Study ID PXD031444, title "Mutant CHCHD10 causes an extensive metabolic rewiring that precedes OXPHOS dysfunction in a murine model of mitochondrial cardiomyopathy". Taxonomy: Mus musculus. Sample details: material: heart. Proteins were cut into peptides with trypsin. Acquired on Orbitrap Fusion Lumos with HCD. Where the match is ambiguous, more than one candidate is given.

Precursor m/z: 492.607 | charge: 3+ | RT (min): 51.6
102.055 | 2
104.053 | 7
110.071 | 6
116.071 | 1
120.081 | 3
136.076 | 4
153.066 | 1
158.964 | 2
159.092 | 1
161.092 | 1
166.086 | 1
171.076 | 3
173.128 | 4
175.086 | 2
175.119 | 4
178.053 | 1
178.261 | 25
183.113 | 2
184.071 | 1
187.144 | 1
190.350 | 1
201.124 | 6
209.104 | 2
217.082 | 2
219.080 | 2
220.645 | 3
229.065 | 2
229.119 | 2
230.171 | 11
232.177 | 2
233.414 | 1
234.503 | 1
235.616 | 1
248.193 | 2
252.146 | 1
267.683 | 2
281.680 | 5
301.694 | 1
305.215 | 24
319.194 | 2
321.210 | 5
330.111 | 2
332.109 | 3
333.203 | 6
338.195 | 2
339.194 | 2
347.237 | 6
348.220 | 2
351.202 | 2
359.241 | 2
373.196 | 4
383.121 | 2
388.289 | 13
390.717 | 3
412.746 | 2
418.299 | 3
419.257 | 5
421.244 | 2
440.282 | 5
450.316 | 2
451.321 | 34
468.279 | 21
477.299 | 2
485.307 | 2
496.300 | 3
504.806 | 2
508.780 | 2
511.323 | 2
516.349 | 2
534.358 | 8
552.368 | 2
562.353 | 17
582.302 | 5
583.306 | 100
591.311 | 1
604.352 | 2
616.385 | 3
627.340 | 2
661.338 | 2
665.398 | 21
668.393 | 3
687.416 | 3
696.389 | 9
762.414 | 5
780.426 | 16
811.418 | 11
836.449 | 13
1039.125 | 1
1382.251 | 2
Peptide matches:
1. (tmtpro)-DYIDTYLLR 0.80
Peak assignments: b2 583.306, intact tag 305.215, y5 665.398, y6 780.426, b4 811.418, b3 696.389, y5^2 333.203, y6-H2O 762.414, y1 175.119, immonium Y 136.076, y6^2 390.717, a3 668.393